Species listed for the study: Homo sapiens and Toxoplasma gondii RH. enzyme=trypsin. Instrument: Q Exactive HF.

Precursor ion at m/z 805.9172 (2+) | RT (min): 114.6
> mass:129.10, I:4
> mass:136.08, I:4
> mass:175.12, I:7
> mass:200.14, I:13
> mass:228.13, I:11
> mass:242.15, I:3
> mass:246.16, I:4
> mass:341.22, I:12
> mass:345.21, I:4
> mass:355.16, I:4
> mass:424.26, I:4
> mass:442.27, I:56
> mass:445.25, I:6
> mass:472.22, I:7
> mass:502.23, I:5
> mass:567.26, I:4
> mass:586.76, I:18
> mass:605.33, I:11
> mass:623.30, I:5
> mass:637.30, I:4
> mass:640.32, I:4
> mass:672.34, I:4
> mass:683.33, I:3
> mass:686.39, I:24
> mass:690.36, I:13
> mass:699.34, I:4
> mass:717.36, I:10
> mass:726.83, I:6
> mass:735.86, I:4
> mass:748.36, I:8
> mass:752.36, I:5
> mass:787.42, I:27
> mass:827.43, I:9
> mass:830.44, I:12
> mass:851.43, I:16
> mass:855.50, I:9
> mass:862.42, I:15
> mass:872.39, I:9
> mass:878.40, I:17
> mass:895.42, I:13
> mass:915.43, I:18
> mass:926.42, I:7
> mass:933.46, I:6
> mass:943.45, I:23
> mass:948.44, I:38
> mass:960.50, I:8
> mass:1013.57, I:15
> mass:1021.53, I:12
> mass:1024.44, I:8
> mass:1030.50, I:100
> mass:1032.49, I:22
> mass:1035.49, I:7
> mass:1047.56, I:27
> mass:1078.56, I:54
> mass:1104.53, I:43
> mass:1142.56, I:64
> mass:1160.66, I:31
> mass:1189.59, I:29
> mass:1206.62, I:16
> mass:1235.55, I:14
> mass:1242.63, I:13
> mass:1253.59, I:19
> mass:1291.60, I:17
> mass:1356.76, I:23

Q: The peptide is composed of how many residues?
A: Residue count: 14.

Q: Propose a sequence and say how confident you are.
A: NLLQGGIYM[Oxidation]YPPTK (prob. 0.99)

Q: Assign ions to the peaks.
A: 345.21 y3 +PTK, 442.27 y4 +P, 605.33 y5 +Y, 752.36 y6 +M[Oxidation], 915.43 y7 +Y, 1142.56 y10 +GGI, 228.13 b2 +NL, 341.22 b3 +L, 129.10 y1-H2O, 424.26 y4-H2O, 851.43 y7-CH4SO, 1078.56 y10-CH4SO, 1206.62 y11-CH4SO, 1253.59 y11-NH3, 200.14 a2, 136.08 imm. Y
Probable co-eluting peptide: AFVWGVAESTDAAQR (2+, m/z 804.40): 175.12 y1, 445.25 y4, 748.36 y7, 948.44 y9, 1104.53 y11